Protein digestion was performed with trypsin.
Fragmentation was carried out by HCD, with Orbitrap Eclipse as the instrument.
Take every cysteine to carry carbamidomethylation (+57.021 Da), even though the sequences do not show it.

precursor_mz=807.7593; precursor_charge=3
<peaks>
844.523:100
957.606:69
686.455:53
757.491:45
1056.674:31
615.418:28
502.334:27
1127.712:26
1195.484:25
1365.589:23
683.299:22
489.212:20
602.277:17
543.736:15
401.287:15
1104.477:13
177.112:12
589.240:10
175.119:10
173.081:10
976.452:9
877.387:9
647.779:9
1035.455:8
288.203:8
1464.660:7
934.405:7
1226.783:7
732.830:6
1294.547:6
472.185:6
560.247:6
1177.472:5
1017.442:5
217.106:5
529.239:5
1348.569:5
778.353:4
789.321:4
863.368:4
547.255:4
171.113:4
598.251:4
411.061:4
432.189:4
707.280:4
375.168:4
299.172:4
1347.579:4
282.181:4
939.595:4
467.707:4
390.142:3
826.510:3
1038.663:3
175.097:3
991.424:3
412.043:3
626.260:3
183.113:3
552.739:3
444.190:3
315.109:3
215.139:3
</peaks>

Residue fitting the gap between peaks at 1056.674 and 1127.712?
They sit 71.038 apart, and that matches alanine (A) (residue mass 71.037).

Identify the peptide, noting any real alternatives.
VSGMNPGYGATCVAVLSAALTILR - 0.99

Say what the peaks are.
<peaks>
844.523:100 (y8+)
957.606:69 (y9+)
686.455:53 (y6+)
757.491:45 (y7+)
1056.674:31 (y10+)
615.418:28 (y5+)
502.334:27 (y4+)
1127.712:26 (y11+)
1195.484:25 (b12+)
1365.589:23 (b14+)
683.299:22 (n/a)
489.212:20 (b5+)
602.277:17 (n/a)
543.736:15 (n/a)
401.287:15 (y3+)
1104.477:13 (n/a)
177.112:12 (n/a)
589.240:10 (n/a)
175.119:10 (y1+)
173.081:10 (n/a)
976.452:9 (n/a)
877.387:9 (n/a)
647.779:9 (n/a)
1035.455:8 (b11+)
288.203:8 (y2+)
1464.660:7 (b15+)
934.405:7 (b10+)
1226.783:7 (y12+)
732.830:6 (n/a)
1294.547:6 (b13+)
472.185:6 (b5-NH3+)
560.247:6 (n/a)
1177.472:5 (b12-H2O+)
1017.442:5 (b11-H2O+)
217.106:5 (n/a)
529.239:5 (n/a)
1348.569:5 (b14-NH3+)
778.353:4 (n/a)
789.321:4 (b8-NH3+)
863.368:4 (b9+)
547.255:4 (n/a)
171.113:4 (internal VA)
598.251:4 (n/a)
411.061:4 (n/a)
432.189:4 (internal NPGY)
707.280:4 (n/a)
375.168:4 (b4+)
299.172:4 (n/a)
1347.579:4 (b14-H2O+)
282.181:4 (n/a)
939.595:4 (y9-H2O+)
467.707:4 (n/a)
390.142:3 (internal SGMN)
826.510:3 (y8-H2O+)
1038.663:3 (y10-H2O+)
175.097:3 (n/a)
991.424:3 (n/a)
412.043:3 (n/a)
626.260:3 (b7-NH3+)
183.113:3 (n/a)
552.739:3 (n/a)
444.190:3 (n/a)
315.109:3 (n/a)
215.139:3 (internal LT)
</peaks>

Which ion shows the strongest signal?
m/z 844.523 is assigned as y8+, that is, the last 8 residues (SAALTILR), charge 1+.